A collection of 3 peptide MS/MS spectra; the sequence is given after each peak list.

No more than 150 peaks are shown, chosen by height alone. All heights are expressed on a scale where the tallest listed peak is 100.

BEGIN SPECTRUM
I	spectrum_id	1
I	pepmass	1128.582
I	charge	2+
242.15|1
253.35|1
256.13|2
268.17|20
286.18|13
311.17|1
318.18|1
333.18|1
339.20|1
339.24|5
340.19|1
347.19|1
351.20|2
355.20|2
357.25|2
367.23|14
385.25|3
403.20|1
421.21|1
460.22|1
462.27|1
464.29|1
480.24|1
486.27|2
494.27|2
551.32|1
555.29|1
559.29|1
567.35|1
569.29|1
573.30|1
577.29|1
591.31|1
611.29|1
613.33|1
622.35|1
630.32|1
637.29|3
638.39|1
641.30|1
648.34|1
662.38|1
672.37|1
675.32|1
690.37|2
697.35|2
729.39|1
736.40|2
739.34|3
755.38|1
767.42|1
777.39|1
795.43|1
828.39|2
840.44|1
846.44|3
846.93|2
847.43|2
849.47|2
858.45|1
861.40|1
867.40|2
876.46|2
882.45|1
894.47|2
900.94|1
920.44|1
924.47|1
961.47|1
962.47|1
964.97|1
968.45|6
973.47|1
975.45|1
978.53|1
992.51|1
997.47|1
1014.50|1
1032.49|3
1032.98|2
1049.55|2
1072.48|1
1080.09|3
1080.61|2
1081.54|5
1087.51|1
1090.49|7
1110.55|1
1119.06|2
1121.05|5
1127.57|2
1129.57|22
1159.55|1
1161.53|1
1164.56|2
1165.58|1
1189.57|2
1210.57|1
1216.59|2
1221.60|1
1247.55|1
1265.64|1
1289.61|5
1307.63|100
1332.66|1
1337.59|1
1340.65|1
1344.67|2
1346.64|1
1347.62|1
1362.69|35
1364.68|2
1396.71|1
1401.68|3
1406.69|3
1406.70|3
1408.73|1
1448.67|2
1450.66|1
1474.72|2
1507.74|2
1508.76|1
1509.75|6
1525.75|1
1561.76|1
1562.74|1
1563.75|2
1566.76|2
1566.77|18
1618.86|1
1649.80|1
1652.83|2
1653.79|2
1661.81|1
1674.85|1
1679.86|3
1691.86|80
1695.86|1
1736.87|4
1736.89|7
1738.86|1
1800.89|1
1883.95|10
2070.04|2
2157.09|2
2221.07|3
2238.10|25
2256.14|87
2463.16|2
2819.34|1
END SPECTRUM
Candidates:
- VSSVFGLGFPSEAELNKFAEK (confidence 95%)
Calculated monoisotopic mass: 2255.1474 Da
Backbone bonds with an ion: 16 of 20
Protein: WH1 domain-containing protein (NEMVEDRAFT_v1g91920, A7RSE6)
Residues: 92-112
Species: Nematostella vectensis
Assignments: b3-18 at 256.13; y3 at 347.19; b4-18 at 355.20; y4 at 494.27; b6-18 at 559.29; b6 at 577.29; y5 at 622.35; a7 at 662.38; b7-18 at 672.37; b7 at 690.37; b8-18 at 729.39; y6 at 736.40; y13(2+) at 755.38; y15(2+) at 840.44; y7 at 849.47; b9-18 at 876.46; b9 at 894.47; y8 at 978.53; y9 at 1049.55; b12-18 at 1189.57; y11 at 1265.64; y12-18 at 1344.67; y12 at 1362.69; y13 at 1509.75; y14 at 1566.77; y15 at 1679.86; y16 at 1736.89; y17 at 1883.95; y19 at 2070.04; y20 at 2157.09; parent at 2256.14

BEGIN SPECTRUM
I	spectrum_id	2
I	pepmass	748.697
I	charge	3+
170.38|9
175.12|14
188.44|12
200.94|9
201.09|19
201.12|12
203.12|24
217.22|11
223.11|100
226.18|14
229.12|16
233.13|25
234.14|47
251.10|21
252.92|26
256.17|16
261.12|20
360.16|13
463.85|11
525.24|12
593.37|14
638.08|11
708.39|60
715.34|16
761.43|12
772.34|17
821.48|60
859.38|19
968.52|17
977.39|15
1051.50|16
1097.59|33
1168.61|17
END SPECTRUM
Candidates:
- SYSDPYYTVAEFLDFLVSK (confidence 90%)
Calculated monoisotopic mass: 2243.0674 Da
Backbone bonds with an ion: 8 of 18
Protein: Phosphoinositide phospholipase C (NEMVEDRAFT_v1g103663, A7S421)
Residues: 25-43
Species: Nematostella vectensis
Assignments: int AE at 201.09; int TV at 201.12; a2 at 223.11; int LD at 229.12; int PY-28 at 233.13; y2 at 234.14; b2 at 251.10; int PY at 261.12; y5 at 593.37; y6 at 708.39; y7 at 821.48; b8 at 977.39; y9 at 1097.59; y10 at 1168.61

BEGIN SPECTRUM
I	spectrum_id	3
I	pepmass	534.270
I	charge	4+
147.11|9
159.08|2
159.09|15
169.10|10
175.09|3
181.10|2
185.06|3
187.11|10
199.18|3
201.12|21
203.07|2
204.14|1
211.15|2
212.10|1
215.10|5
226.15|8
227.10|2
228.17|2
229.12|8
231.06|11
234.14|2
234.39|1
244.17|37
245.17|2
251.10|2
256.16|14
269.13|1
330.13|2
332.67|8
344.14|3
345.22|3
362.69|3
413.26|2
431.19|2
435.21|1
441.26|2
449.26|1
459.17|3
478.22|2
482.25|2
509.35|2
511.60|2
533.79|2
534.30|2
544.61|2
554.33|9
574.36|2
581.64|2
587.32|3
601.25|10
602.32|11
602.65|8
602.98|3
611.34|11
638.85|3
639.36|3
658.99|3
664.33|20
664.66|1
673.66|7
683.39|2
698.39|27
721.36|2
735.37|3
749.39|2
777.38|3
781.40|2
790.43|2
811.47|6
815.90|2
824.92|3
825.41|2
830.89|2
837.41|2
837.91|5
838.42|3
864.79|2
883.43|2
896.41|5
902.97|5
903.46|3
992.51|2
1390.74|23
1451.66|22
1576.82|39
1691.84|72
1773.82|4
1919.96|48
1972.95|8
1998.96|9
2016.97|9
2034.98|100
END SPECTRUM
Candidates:
- VDDIDWNKRPNSTFTTPK (confidence 99%)
Calculated monoisotopic mass: 2133.0491 Da
Backbone bonds with an ion: 12 of 17
Assignments: y1 at 147.11; W immonium at 159.09; a2 at 187.11; int DI-28 at 201.12; int DD-28 at 203.07; int PN at 212.10; b2 at 215.10; y2-18 at 226.15; int DI at 229.12; int DD at 231.06; y2 at 244.17; y2 13C at 245.17; b3 at 330.13; int DDI at 344.14; y3 at 345.22; int DDID at 459.17; y15(3+) at 602.32; y15(3+) 13C at 602.65; y11(2+) at 638.85; y7 at 781.40; y14-18(2+) at 837.41; y14-17(2+) at 837.91; y15(2+) at 902.97; y9 at 992.51; y12 at 1390.74; y13 at 1576.82; y14 at 1691.84; y16 at 1919.96; y17-18 at 2016.97; y17 at 2034.98

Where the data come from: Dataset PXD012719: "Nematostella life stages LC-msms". The analysed material came from Nematostella vectensis. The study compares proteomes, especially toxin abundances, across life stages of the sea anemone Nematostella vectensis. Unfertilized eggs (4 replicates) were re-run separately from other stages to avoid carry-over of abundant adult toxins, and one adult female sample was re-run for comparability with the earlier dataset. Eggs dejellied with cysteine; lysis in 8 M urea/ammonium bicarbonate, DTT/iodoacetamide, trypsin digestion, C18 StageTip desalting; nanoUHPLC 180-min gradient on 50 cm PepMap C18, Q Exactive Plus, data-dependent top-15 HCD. Proteins were digested with trypsin. Where isotope peaks gave a fragment's charge, it was converted to its singly charged m/z.